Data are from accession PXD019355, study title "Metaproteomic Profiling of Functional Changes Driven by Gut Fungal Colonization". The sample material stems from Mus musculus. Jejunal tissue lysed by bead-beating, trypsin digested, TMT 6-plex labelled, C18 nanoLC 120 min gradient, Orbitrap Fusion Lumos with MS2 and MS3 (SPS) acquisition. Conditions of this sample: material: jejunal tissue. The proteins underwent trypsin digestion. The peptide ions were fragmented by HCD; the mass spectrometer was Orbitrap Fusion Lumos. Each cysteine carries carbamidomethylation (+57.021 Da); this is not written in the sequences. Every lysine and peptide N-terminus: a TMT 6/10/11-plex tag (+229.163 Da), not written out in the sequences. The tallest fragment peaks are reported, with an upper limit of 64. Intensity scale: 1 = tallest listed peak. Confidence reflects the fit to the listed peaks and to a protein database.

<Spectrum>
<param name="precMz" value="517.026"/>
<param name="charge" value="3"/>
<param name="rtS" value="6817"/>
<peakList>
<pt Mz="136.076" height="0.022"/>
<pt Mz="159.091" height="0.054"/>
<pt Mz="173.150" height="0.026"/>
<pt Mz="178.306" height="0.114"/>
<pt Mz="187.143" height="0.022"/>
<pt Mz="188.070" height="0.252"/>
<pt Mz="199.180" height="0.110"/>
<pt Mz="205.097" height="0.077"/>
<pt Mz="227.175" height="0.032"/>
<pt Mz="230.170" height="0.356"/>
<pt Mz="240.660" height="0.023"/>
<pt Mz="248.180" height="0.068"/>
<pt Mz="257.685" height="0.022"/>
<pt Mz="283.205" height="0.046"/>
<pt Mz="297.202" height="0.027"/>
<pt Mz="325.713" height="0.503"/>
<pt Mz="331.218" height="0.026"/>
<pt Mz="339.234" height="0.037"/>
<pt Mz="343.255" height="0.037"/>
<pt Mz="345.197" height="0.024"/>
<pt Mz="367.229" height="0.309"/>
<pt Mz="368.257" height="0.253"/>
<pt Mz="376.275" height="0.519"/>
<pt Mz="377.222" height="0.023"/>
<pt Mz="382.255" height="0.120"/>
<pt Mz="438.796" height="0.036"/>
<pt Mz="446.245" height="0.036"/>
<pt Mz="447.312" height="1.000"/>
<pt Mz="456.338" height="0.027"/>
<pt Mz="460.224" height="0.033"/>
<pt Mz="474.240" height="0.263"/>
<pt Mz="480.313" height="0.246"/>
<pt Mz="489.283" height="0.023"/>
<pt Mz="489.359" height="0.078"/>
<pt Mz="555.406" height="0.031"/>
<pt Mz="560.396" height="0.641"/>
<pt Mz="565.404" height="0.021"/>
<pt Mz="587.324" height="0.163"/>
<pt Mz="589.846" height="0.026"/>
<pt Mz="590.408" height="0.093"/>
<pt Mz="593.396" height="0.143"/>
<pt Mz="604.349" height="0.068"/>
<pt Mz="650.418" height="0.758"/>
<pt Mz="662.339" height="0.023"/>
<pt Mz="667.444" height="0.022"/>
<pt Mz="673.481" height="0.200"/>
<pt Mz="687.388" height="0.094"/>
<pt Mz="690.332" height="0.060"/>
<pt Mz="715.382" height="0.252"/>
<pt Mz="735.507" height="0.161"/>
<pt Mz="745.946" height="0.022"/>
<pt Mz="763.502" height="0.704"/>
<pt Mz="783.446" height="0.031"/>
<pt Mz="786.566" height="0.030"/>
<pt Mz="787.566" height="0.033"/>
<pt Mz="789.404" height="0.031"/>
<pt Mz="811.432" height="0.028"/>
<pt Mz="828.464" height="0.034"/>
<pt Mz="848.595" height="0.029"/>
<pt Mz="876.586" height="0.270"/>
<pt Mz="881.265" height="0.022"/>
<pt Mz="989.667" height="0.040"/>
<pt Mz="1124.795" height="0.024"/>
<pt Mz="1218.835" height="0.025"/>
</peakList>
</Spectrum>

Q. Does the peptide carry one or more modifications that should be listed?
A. No, nothing to report.

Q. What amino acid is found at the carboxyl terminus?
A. It is lysine (K).

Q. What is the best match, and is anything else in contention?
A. HLLGLLLIAK (prob. 99%)

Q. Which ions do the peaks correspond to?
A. 199.18 internal LL-CO, 227.18 internal LL, 230.17 intact tag, 240.66 b_2^2, 297.20 b_3^2, 325.71 b_4^2, 339.23 a_1, 367.23 b_1, 376.28 y_1, 382.26 b_5^2, 438.80 b_6^2, 447.31 y_2, 480.31 b_2, 560.40 y_3, 565.40 a_3, 593.40 b_3, 650.42 b_4, 673.48 y_4, 735.51 a_5, 763.50 b_5, 786.57 y_5, 848.60 a_6, 876.59 b_6, 989.67 b_7

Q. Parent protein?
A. Peroxisomal carnitine O-octanoyltransferase (Crot, Q9DC50), residues 506 to 515.